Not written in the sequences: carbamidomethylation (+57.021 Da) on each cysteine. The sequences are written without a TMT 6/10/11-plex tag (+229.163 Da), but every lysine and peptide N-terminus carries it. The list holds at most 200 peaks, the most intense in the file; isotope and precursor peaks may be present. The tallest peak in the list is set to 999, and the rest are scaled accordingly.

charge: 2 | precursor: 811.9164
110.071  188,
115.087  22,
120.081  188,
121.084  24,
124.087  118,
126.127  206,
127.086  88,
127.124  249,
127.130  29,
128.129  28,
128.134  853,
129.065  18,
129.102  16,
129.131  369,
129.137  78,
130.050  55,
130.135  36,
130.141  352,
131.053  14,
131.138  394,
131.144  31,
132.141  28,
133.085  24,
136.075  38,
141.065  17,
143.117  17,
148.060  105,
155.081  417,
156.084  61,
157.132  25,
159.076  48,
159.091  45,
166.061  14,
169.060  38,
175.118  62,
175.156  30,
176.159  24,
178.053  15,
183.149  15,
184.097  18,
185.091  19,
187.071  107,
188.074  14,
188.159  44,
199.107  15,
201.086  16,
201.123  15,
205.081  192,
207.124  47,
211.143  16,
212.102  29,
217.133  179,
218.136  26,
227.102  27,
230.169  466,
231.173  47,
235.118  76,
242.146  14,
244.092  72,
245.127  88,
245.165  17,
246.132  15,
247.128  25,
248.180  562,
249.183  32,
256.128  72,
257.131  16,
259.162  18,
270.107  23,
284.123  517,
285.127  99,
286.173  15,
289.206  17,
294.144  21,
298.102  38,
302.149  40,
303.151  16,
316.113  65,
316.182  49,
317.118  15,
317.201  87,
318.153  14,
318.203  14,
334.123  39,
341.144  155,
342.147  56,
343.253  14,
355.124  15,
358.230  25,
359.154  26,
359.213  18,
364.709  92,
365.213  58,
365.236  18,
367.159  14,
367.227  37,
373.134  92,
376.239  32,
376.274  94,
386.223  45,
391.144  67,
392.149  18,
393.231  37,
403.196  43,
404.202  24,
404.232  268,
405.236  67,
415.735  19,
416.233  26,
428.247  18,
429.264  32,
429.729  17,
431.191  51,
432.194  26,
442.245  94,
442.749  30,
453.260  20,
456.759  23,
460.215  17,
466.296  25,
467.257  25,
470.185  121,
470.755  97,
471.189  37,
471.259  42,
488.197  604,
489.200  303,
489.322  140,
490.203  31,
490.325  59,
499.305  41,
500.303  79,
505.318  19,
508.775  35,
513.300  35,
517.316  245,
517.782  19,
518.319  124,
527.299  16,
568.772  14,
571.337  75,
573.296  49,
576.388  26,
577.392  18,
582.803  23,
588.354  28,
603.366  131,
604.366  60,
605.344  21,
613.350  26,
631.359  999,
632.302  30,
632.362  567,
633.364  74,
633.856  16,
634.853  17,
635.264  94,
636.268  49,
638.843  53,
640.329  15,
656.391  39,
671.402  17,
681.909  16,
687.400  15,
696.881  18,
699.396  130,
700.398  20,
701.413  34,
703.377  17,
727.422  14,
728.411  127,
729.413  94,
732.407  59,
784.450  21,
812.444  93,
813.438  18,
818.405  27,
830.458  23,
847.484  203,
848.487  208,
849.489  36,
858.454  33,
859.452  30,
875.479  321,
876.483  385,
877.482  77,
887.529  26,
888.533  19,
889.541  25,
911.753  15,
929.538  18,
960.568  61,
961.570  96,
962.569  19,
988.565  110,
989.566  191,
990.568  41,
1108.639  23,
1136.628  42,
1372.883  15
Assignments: 148.060 -> y1 +E | 205.081 -> y2 +G | 334.123 -> y3 +E | 391.144 -> y4 +G | 488.197 -> y5 +P | 635.264 -> y6 +F | 317.201 -> b1 +S | 404.232 -> b2 +S | 517.316 -> b3 +I | 631.359 -> b4 +N | 728.411 -> b5 +P | 875.479 -> b6 +F | 988.565 -> b7 +L | 130.050 -> y1-H2O | 187.071 -> y2-H2O | 316.113 -> y3-H2O | 373.134 -> y4-H2O | 470.185 -> y5-H2O | 386.223 -> b2-H2O | 499.305 -> b3-H2O | 613.350 -> b4-H2O | 858.454 -> b6-NH3 | 289.206 -> a1 | 376.239 -> a2 | 489.322 -> a3 | 603.366 -> a4 | 847.484 -> a6 | 960.568 -> a7 | 244.092 -> int GEG | 284.123 -> int PGE | 302.149 -> int FPG | 341.144 -> int PGEG | 431.191 -> int FPGE | 120.081 -> imm(F) | 230.169 -> intact tag | 126.127 -> reporter ion | 127.124 -> reporter ion | 127.130 -> reporter ion | 128.129 -> reporter ion | 128.134 -> reporter ion | 129.131 -> reporter ion | 129.137 -> reporter ion | 130.135 -> reporter ion | 130.141 -> reporter ion | 131.138 -> reporter ion | 131.144 -> reporter ion | 121.084 -> imm(F) M+1 | 131.053 -> y1-H2O M+1 | 132.141 -> reporter ion M+1 | 188.074 -> y2-H2O M+1 | 231.173 -> intact tag M+1 | 285.127 -> int PGE M+1 | 303.151 -> int FPG M+1 | 317.118 -> y3-H2O M+1 | 318.203 -> b1 M+1 | 342.147 -> int PGEG M+1 | 392.149 -> y4 M+1 | 405.236 -> b2 M+1 | 432.194 -> int FPGE M+1 | 471.189 -> y5-H2O M+1 | 489.200 -> y5 M+1 | 490.203 -> y5 M+2 | 490.325 -> a3 M+1 | 518.319 -> b3 M+1 | 604.366 -> a4 M+1 | 632.362 -> b4 M+1 | 633.364 -> b4 M+2 | 636.268 -> y6 M+1 | 729.413 -> b5 M+1 | 848.487 -> a6 M+1 | 849.489 -> a6 M+2 | 859.452 -> b6-NH3 M+1
Best match: SSINPFLFPGEGE [99%]
Modified residues: only the fixed ones; Formula: C72[13C]4H112N15[15N]O23; Calculated monoisotopic mass: 1621.8191 Da; Intensity explained: 64%; Cleavages seen: 12 of 12; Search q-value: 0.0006

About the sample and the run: enzyme=trypsin.